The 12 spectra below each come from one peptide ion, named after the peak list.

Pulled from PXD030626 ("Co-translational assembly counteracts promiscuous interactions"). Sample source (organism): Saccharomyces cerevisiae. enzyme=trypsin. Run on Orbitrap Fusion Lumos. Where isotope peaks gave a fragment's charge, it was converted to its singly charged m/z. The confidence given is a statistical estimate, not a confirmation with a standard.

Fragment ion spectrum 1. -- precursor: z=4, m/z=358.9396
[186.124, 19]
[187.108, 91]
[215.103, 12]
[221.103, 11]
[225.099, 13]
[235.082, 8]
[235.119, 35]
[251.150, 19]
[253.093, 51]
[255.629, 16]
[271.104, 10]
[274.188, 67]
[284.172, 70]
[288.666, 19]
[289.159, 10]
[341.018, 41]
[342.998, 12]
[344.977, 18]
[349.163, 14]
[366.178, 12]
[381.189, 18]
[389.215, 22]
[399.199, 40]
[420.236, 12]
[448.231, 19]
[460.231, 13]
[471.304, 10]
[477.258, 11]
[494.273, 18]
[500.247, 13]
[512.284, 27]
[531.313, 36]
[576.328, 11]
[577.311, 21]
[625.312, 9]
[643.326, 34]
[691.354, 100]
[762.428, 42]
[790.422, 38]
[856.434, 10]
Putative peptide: DVKPHNVMIDHK 99%
Calculated mass: 1431.7293 Da
Cleavages seen: 7 of 11
Protein match: Casein kinase II subunit alpha (CKA1, P15790)
Observed mass: 1431.729 Da
Interpreted peaks:
[186.124, 19] "?"
[187.108, 91] "a2+"
[215.103, 12] "b2+"
[221.103, 11] "?"
[225.099, 13] "int DH-CO"
[235.082, 8] "?"
[235.119, 35] "int PH"
[251.150, 19] "?"
[253.093, 51] "int DH"
[255.629, 16] "?"
[271.104, 10] "?"
[274.188, 67] "?"
[284.172, 70] "y2+"
[288.666, 19] "?"
[289.159, 10] "b5++"
[341.018, 41] "?"
[342.998, 12] "?"
[344.977, 18] "?"
[349.163, 14] "int PHN"
[366.178, 12] "int IDH"
[381.189, 18] "y3-H2O+"
[389.215, 22] "?"
[399.199, 40] "y3+"
[420.236, 12] "?"
[448.231, 19] "int PHNV"
[460.231, 13] "?"
[471.304, 10] "?"
[477.258, 11] "int KPHN"
[494.273, 18] "y4-H2O+"
[500.247, 13] "?"
[512.284, 27] "y4+"
[531.313, 36] "?"
[576.328, 11] "?"
[577.311, 21] "b5+"
[625.312, 9] "y5-H2O+"
[643.326, 34] "y5+"
[691.354, 100] "b6+"
[762.428, 42] "a7+"
[790.422, 38] "b7+"
[856.434, 10] "y7+"

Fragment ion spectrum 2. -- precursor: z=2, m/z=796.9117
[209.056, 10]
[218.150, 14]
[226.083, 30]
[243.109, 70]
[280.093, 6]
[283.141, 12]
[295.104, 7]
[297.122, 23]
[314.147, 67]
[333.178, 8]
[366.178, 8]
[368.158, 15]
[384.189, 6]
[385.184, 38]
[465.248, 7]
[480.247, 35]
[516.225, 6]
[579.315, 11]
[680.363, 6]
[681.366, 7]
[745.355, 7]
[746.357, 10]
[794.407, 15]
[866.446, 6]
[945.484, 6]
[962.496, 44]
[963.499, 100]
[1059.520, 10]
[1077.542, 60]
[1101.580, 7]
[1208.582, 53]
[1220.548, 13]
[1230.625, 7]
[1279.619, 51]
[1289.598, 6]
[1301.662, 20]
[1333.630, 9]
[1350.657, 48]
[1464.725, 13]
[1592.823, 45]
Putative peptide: KYAEEDQVQELLK 90%
Calculated mass: 1591.8094 Da
Cleavages seen: 6 of 12
Protein match: 26S proteasome regulatory subunit RPN3 (RPN3, P40016)
Observed mass: 1591.809 Da
Interpreted peaks:
[209.056, 10] "?"
[218.150, 14] "?"
[226.083, 30] "?"
[243.109, 70] "?"
[280.093, 6] "?"
[283.141, 12] "?"
[295.104, 7] "?"
[297.122, 23] "?"
[314.147, 67] "?"
[333.178, 8] "?"
[366.178, 8] "?"
[368.158, 15] "?"
[384.189, 6] "?"
[385.184, 38] "?"
[465.248, 7] "?"
[480.247, 35] "?"
[516.225, 6] "?"
[579.315, 11] "?"
[680.363, 6] "?"
[681.366, 7] "?"
[745.355, 7] "?"
[746.357, 10] "?"
[794.407, 15] "?"
[866.446, 6] "?"
[945.484, 6] "?"
[962.496, 44] "?"
[963.499, 100] "?"
[1059.520, 10] "?"
[1077.542, 60] "?"
[1101.580, 7] "y9+"
[1208.582, 53] "?"
[1220.548, 13] "b10+"
[1230.625, 7] "y10+"
[1279.619, 51] "?"
[1289.598, 6] "?"
[1301.662, 20] "y11+"
[1333.630, 9] "b11+"
[1350.657, 48] "?"
[1464.725, 13] "y12+"
[1592.823, 45] "precursor+"

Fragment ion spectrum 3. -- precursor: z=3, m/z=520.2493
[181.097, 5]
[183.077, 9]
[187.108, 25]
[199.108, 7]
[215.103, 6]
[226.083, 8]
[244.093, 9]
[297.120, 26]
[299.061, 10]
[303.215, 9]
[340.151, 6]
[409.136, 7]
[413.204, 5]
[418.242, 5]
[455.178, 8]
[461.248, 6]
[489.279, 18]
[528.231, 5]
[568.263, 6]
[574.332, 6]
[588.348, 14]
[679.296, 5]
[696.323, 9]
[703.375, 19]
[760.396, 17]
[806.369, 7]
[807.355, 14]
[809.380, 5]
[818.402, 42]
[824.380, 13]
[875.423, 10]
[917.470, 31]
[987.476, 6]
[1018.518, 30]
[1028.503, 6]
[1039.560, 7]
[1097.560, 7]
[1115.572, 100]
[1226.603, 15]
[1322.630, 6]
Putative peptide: EANEPTVDDVADRK 99%
Calculated mass: 1557.7271 Da
Cleavages seen: 9 of 13
Protein match: Uncharacterized protein YPR148C (YPR148C, Q06523)
Observed mass: 1557.726 Da
Interpreted peaks:
[181.097, 5] "int PT-H2O"
[183.077, 9] "b2-H2O+"
[187.108, 25] "int VD-CO"
[199.108, 7] "int PT"
[215.103, 6] "int VD"
[226.083, 8] "int NE-H2O"
[244.093, 9] "int NE"
[297.120, 26] "b3-H2O+"
[299.061, 10] "?"
[303.215, 9] "y2+"
[340.151, 6] "?"
[409.136, 7] "?"
[413.204, 5] "int PTVD"
[418.242, 5] "y3+"
[455.178, 8] "?"
[461.248, 6] "?"
[489.279, 18] "y4+"
[528.231, 5] "int PTVDD"
[568.263, 6] "?"
[574.332, 6] "?"
[588.348, 14] "y5+"
[679.296, 5] "?"
[696.323, 9] "?"
[703.375, 19] "y6+"
[760.396, 17] "?"
[806.369, 7] "?"
[807.355, 14] "?"
[809.380, 5] "?"
[818.402, 42] "y7+"
[824.380, 13] "?"
[875.423, 10] "?"
[917.470, 31] "y8+"
[987.476, 6] "?"
[1018.518, 30] "y9+"
[1028.503, 6] "?"
[1039.560, 7] "?"
[1097.560, 7] "y10-H2O+"
[1115.572, 100] "y10+"
[1226.603, 15] "y11-H2O+"
[1322.630, 6] "?"

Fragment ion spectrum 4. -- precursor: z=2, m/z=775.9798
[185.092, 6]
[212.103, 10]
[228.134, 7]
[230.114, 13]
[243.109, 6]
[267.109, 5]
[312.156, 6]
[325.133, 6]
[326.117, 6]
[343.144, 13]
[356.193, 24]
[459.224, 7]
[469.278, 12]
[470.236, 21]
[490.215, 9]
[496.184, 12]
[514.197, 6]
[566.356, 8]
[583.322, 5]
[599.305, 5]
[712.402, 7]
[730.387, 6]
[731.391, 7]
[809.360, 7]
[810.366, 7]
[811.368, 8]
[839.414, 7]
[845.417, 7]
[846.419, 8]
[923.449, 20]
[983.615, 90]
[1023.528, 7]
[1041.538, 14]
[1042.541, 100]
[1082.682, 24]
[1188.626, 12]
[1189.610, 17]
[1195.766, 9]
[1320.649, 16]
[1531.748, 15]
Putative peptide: LNQLVPILLEISAK 90%
Calculated mass: 1549.9443 Da
Cleavages seen: 4 of 13
Protein match: U3 small nucleolar RNA-associated protein 10 (UTP10, P42945)
Observed mass: 1549.945 Da
Interpreted peaks:
[185.092, 6] "?"
[212.103, 10] "?"
[228.134, 7] "b2+"
[230.114, 13] "?"
[243.109, 6] "?"
[267.109, 5] "?"
[312.156, 6] "?"
[325.133, 6] "?"
[326.117, 6] "?"
[343.144, 13] "?"
[356.193, 24] "b3+"
[459.224, 7] "?"
[469.278, 12] "b4+"
[470.236, 21] "?"
[490.215, 9] "?"
[496.184, 12] "?"
[514.197, 6] "?"
[566.356, 8] "int PILLE"
[583.322, 5] "?"
[599.305, 5] "?"
[712.402, 7] "?"
[730.387, 6] "?"
[731.391, 7] "?"
[809.360, 7] "?"
[810.366, 7] "?"
[811.368, 8] "?"
[839.414, 7] "?"
[845.417, 7] "?"
[846.419, 8] "?"
[923.449, 20] "?"
[983.615, 90] "y9+"
[1023.528, 7] "?"
[1041.538, 14] "?"
[1042.541, 100] "?"
[1082.682, 24] "y10+"
[1188.626, 12] "?"
[1189.610, 17] "?"
[1195.766, 9] "y11+"
[1320.649, 16] "?"
[1531.748, 15] "?"

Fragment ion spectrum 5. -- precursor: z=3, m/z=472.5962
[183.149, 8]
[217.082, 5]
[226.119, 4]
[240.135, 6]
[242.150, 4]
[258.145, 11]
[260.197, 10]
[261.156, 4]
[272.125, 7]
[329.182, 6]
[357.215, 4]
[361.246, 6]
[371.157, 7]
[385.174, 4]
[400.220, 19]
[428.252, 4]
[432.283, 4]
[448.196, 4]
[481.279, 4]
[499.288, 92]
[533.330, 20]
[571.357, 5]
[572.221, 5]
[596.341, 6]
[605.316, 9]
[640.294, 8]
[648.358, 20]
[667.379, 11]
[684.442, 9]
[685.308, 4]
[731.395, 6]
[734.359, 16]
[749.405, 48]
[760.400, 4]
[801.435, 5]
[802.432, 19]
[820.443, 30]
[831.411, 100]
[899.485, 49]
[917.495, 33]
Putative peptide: KEAAVPATDTATIK 99%
Calculated mass: 1414.7668 Da
Cleavages seen: 11 of 13
Protein match: Protein KRI1 (KRI1, P42846)
Observed mass: 1414.767 Da
Interpreted peaks:
[183.149, 8] "?"
[217.082, 5] "int TD"
[226.119, 4] "?"
[240.135, 6] "b2-H2O+"
[242.150, 4] "int AAV"
[258.145, 11] "b2+"
[260.197, 10] "y2+"
[261.156, 4] "?"
[272.125, 7] "int EAA"
[329.182, 6] "b3+"
[357.215, 4] "?"
[361.246, 6] "y3+"
[371.157, 7] "?"
[385.174, 4] "int PATD"
[400.220, 19] "b4+"
[428.252, 4] "?"
[432.283, 4] "y4+"
[448.196, 4] "?"
[481.279, 4] "b5-H2O+"
[499.288, 92] "b5+"
[533.330, 20] "y5+"
[571.357, 5] "?"
[572.221, 5] "?"
[596.341, 6] "b6+"
[605.316, 9] "?"
[640.294, 8] "?"
[648.358, 20] "y6+"
[667.379, 11] "b7+"
[684.442, 9] "?"
[685.308, 4] "?"
[731.395, 6] "y7-H2O+"
[734.359, 16] "?"
[749.405, 48] "y7+"
[760.400, 4] "?"
[801.435, 5] "?"
[802.432, 19] "y8-H2O+"
[820.443, 30] "y8+"
[831.411, 100] "?"
[899.485, 49] "y9-H2O+"
[917.495, 33] "y9+"

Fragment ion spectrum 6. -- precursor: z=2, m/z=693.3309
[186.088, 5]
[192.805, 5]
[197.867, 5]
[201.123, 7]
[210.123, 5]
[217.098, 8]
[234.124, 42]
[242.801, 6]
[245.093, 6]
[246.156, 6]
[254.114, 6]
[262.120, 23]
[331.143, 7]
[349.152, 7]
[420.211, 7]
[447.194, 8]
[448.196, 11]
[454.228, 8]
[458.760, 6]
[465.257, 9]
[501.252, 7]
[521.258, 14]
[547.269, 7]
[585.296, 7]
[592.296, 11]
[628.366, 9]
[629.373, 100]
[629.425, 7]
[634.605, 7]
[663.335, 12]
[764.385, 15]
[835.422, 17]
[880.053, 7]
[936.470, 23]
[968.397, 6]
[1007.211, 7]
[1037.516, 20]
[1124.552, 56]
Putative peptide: NFSTTATAATGESK 99%
Calculated mass: 1384.6470 Da
Cleavages seen: 9 of 13
Protein match: Transcriptional activator HAA1 (HAA1, Q12753)
Observed mass: 1384.647 Da
Interpreted peaks:
[186.088, 5] "?"
[192.805, 5] "?"
[197.867, 5] "?"
[201.123, 7] "?"
[210.123, 5] "?"
[217.098, 8] "?"
[234.124, 42] "a2+"
[242.801, 6] "?"
[245.093, 6] "b2-NH3+"
[246.156, 6] "?"
[254.114, 6] "?"
[262.120, 23] "b2+"
[331.143, 7] "b3-H2O+"
[349.152, 7] "b3+"
[420.211, 7] "y4+"
[447.194, 8] "?"
[448.196, 11] "?"
[454.228, 8] "?"
[458.760, 6] "?"
[465.257, 9] "?"
[501.252, 7] "?"
[521.258, 14] "y5+"
[547.269, 7] "?"
[585.296, 7] "?"
[592.296, 11] "y6+"
[628.366, 9] "?"
[629.373, 100] "?"
[629.425, 7] "?"
[634.605, 7] "?"
[663.335, 12] "y7+"
[764.385, 15] "y8+"
[835.422, 17] "y9+"
[880.053, 7] "?"
[936.470, 23] "y10+"
[968.397, 6] "?"
[1007.211, 7] "?"
[1037.516, 20] "y11+"
[1124.552, 56] "y12+"

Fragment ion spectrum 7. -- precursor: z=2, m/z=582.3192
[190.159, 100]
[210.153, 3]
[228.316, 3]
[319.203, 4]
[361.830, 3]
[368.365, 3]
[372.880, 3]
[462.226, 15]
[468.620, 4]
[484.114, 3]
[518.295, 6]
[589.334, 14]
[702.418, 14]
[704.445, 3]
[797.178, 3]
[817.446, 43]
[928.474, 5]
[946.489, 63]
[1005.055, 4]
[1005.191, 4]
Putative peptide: VKFVDLDEAK 90%
Calculated mass: 1162.6234 Da
Cleavages seen: 4 of 9
Protein match: Aspartate--tRNA ligase, cytoplasmic (DPS1, P04802)
Observed mass: 1162.624 Da
Interpreted peaks:
[190.159, 100] "?"
[210.153, 3] "?"
[228.316, 3] "?"
[319.203, 4] "?"
[361.830, 3] "?"
[368.365, 3] "?"
[372.880, 3] "?"
[462.226, 15] "?"
[468.620, 4] "?"
[484.114, 3] "?"
[518.295, 6] "?"
[589.334, 14] "b5+"
[702.418, 14] "b6+"
[704.445, 3] "?"
[797.178, 3] "?"
[817.446, 43] "b7+"
[928.474, 5] "b8-H2O+"
[946.489, 63] "b8+"
[1005.055, 4] "?"
[1005.191, 4] "?"

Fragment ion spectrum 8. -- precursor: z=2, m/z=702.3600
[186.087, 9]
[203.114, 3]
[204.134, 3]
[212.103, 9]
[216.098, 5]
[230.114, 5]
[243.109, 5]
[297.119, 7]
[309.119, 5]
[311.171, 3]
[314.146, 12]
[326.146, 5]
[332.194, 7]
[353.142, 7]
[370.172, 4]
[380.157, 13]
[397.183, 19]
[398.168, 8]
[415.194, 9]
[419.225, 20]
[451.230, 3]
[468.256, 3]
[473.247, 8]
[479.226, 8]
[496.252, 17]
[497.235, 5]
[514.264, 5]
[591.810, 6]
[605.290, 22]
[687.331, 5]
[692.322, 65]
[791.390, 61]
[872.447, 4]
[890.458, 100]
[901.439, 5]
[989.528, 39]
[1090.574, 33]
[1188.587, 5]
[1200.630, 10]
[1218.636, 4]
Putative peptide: ANQTVVVSGESGAGK 99%
Calculated mass: 1402.7052 Da
Cleavages seen: 10 of 14
Protein match: Myosin-4 (MYO4, P32492)
Observed mass: 1402.705 Da
Interpreted peaks:
[186.087, 9] "b2+"
[203.114, 3] "?"
[204.134, 3] "y2+"
[212.103, 9] "int QT-H2O"
[216.098, 5] "int SGA"
[230.114, 5] "int QT"
[243.109, 5] "int NQ"
[297.119, 7] "b3-NH3+"
[309.119, 5] "?"
[311.171, 3] "?"
[314.146, 12] "b3+"
[326.146, 5] "?"
[332.194, 7] "y4+"
[353.142, 7] "?"
[370.172, 4] "?"
[380.157, 13] "?"
[397.183, 19] "b4-H2O+"
[398.168, 8] "b4-NH3+"
[415.194, 9] "b4+"
[419.225, 20] "y5+"
[451.230, 3] "?"
[468.256, 3] "?"
[473.247, 8] "?"
[479.226, 8] "?"
[496.252, 17] "b5-H2O+"
[497.235, 5] "b5-NH3+"
[514.264, 5] "b5+"
[591.810, 6] "?"
[605.290, 22] "y7+"
[687.331, 5] "?"
[692.322, 65] "y8+"
[791.390, 61] "y9+"
[872.447, 4] "y10-H2O+"
[890.458, 100] "y10+"
[901.439, 5] "?"
[989.528, 39] "y11+"
[1090.574, 33] "y12+"
[1188.587, 5] "?"
[1200.630, 10] "y13-H2O+"
[1218.636, 4] "y13+"

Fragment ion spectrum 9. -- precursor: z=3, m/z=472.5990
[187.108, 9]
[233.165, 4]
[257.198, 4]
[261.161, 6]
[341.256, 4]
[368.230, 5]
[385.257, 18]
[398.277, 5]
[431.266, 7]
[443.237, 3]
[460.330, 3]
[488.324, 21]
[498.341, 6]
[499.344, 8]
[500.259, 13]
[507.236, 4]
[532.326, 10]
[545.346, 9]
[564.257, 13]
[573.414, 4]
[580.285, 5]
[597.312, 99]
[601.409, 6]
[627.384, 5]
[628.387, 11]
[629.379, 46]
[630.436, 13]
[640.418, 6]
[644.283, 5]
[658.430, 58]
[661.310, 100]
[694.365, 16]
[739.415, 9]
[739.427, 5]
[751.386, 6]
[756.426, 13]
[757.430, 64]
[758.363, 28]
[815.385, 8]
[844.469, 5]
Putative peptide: KVIFIGPPGNAM[Oxidation]R 99%
Calculated mass: 1414.7755 Da
Cleavages seen: 7 of 12
Protein match: Acetyl-CoA carboxylase (ACC1, Q00955)
Observed mass: 1414.775 Da
Interpreted peaks:
[187.108, 9] "?"
[233.165, 4] "?"
[257.198, 4] "?"
[261.161, 6] "?"
[341.256, 4] "b3+"
[368.230, 5] "?"
[385.257, 18] "?"
[398.277, 5] "?"
[431.266, 7] "int IFIG"
[443.237, 3] "y4-CH4SO+"
[460.330, 3] "a4+"
[488.324, 21] "b4+"
[498.341, 6] "?"
[499.344, 8] "?"
[500.259, 13] "y5-CH4SO+"
[507.236, 4] "y4+"
[532.326, 10] "?"
[545.346, 9] "?"
[564.257, 13] "y5+"
[573.414, 4] "a5+"
[580.285, 5] "?"
[597.312, 99] "y6-CH4SO+"
[601.409, 6] "b5+"
[627.384, 5] "?"
[628.387, 11] "?"
[629.379, 46] "?"
[630.436, 13] "a6+"
[640.418, 6] "b6-H2O+"
[644.283, 5] "y6-NH3+"
[658.430, 58] "b6+"
[661.310, 100] "y6+"
[694.365, 16] "y7-CH4SO+"
[739.415, 9] "?"
[739.427, 5] "?"
[751.386, 6] "y8-CH4SO+"
[756.426, 13] "?"
[757.430, 64] "?"
[758.363, 28] "y7+"
[815.385, 8] "y8+"
[844.469, 5] "?"

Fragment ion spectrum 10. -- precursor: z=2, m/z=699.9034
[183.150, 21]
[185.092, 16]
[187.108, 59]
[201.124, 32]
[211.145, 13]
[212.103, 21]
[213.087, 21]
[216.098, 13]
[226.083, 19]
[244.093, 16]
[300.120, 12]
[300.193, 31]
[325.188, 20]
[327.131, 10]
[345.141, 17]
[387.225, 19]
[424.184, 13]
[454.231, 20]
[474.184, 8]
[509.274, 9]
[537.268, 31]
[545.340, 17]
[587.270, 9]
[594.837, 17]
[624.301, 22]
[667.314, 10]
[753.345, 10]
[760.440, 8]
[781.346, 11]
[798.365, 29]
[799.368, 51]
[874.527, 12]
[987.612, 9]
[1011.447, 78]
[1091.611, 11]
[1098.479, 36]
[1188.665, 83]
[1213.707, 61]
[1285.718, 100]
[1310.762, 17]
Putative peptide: LPPGFEIVQALSK 90%
Calculated mass: 1397.7919 Da
Cleavages seen: 3 of 12
Protein match: Fumarate reductase 2 (OSM1, P21375)
Observed mass: 1397.792 Da
Interpreted peaks:
[183.150, 21] "a2+"
[185.092, 16] "?"
[187.108, 59] "?"
[201.124, 32] "?"
[211.145, 13] "b2+"
[212.103, 21] "?"
[213.087, 21] "?"
[216.098, 13] "?"
[226.083, 19] "?"
[244.093, 16] "?"
[300.120, 12] "?"
[300.193, 31] "?"
[325.188, 20] "?"
[327.131, 10] "?"
[345.141, 17] "?"
[387.225, 19] "?"
[424.184, 13] "?"
[454.231, 20] "?"
[474.184, 8] "?"
[509.274, 9] "?"
[537.268, 31] "?"
[545.340, 17] "?"
[587.270, 9] "?"
[594.837, 17] "y11++"
[624.301, 22] "?"
[667.314, 10] "?"
[753.345, 10] "?"
[760.440, 8] "?"
[781.346, 11] "?"
[798.365, 29] "?"
[799.368, 51] "?"
[874.527, 12] "?"
[987.612, 9] "?"
[1011.447, 78] "?"
[1091.611, 11] "y10+"
[1098.479, 36] "?"
[1188.665, 83] "y11+"
[1213.707, 61] "?"
[1285.718, 100] "y12+"
[1310.762, 17] "?"

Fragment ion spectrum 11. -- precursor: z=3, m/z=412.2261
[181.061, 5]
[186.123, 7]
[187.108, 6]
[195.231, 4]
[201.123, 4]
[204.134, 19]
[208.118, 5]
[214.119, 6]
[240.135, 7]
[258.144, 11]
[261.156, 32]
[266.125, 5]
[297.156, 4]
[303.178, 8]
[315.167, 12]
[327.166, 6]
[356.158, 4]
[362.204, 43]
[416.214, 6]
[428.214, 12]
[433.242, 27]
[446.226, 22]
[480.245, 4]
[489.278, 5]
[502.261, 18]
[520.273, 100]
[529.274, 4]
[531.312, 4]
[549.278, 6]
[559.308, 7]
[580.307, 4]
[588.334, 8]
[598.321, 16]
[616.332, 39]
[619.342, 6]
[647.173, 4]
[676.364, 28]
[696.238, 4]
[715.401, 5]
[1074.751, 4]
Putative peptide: KETSIGVSATGGK 99%
Calculated mass: 1233.6565 Da
Cleavages seen: 9 of 12
Protein match: DNA-directed RNA polymerase I subunit RPA14 (RPA14, P50106)
Observed mass: 1233.656 Da
Interpreted peaks:
[181.061, 5] "?"
[186.123, 7] "y2-H2O+"
[187.108, 6] "y2-NH3+"
[195.231, 4] "?"
[201.123, 4] "int SI"
[204.134, 19] "y2+"
[208.118, 5] "y5-H2O++"
[214.119, 6] "?"
[240.135, 7] "b2-H2O+"
[258.144, 11] "b2+"
[261.156, 32] "y3+"
[266.125, 5] "?"
[297.156, 4] "?"
[303.178, 8] "?"
[315.167, 12] "int GVSA"
[327.166, 6] "?"
[356.158, 4] "?"
[362.204, 43] "y4+"
[416.214, 6] "y5-NH3+"
[428.214, 12] "b4-H2O+"
[433.242, 27] "y5+"
[446.226, 22] "b4+"
[480.245, 4] "?"
[489.278, 5] "?"
[502.261, 18] "y6-H2O+"
[520.273, 100] "y6+"
[529.274, 4] "?"
[531.312, 4] "a5+"
[549.278, 6] "?"
[559.308, 7] "b5+"
[580.307, 4] "?"
[588.334, 8] "a6+"
[598.321, 16] "b6-H2O+"
[616.332, 39] "b6+"
[619.342, 6] "y7+"
[647.173, 4] "?"
[676.364, 28] "y8+"
[696.238, 4] "?"
[715.401, 5] "b7+"
[1074.751, 4] "?"

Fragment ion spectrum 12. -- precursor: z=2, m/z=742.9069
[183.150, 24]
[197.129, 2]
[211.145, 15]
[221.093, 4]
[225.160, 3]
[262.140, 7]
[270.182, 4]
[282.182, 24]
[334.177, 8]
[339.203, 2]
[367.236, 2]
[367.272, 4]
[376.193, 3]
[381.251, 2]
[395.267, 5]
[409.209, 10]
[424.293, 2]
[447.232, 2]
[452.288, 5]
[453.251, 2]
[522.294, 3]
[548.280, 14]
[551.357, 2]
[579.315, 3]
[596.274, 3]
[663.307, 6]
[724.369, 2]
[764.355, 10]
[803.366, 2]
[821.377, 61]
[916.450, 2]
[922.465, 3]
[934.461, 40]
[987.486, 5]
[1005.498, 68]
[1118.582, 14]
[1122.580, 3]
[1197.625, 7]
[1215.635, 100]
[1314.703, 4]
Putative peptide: GIVPIALGTDTAGSGR 99%
Calculated mass: 1483.7995 Da
Cleavages seen: 11 of 15
Protein match: Urea amidolyase (DUR1,2, P32528)
Observed mass: 1483.799 Da
Interpreted peaks:
[183.150, 24] "int PI-CO"
[197.129, 2] "int VP"
[211.145, 15] "int PI"
[221.093, 4] "?"
[225.160, 3] "?"
[262.140, 7] "?"
[270.182, 4] "b3+"
[282.182, 24] "int PIA"
[334.177, 8] "?"
[339.203, 2] "?"
[367.236, 2] "b4+"
[367.272, 4] "?"
[376.193, 3] "y4+"
[381.251, 2] "int VPIA"
[395.267, 5] "int PIAL"
[409.209, 10] "?"
[424.293, 2] "?"
[447.232, 2] "y5+"
[452.288, 5] "int PIALG"
[453.251, 2] "?"
[522.294, 3] "?"
[548.280, 14] "y6+"
[551.357, 2] "b6+"
[579.315, 3] "?"
[596.274, 3] "?"
[663.307, 6] "y7+"
[724.369, 2] "?"
[764.355, 10] "y8+"
[803.366, 2] "y9-H2O+"
[821.377, 61] "y9+"
[916.450, 2] "y10-H2O+"
[922.465, 3] "?"
[934.461, 40] "y10+"
[987.486, 5] "y11-H2O+"
[1005.498, 68] "y11+"
[1118.582, 14] "y12+"
[1122.580, 3] "?"
[1197.625, 7] "y13-H2O+"
[1215.635, 100] "y13+"
[1314.703, 4] "y14+"